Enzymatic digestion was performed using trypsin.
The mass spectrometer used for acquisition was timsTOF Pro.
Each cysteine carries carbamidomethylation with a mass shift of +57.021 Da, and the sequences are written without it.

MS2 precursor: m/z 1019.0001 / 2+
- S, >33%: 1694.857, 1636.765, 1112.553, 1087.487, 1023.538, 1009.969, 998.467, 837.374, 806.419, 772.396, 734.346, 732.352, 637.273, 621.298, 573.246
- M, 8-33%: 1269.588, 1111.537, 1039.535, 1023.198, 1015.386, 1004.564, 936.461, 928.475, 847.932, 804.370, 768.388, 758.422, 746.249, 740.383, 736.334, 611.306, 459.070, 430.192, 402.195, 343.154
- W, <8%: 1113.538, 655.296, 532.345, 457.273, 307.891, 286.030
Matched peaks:
621.298 → y5
998.467 → y8
1111.537 → y9
1694.857 → y15
847.932 → y15++
430.192 → b4
655.296 → b6
768.388 → b7
1039.535 → b10
402.195 → a4
Top candidate: EVNSPQLSALFTEM[Oxidation]ADIR 0.90
Modifications: oxidation on M14; Formula: C87H141N23O31S; Theoretical neutral mass: 2035.9885 Da; Precursor mass error: -1.4 ppm; Share of listed intensity explained: 30%; Observed mass: 2035.986 Da; Order taken from the database: E1-N3, P5-Q6, S8-A9, F11-E13, M14-R18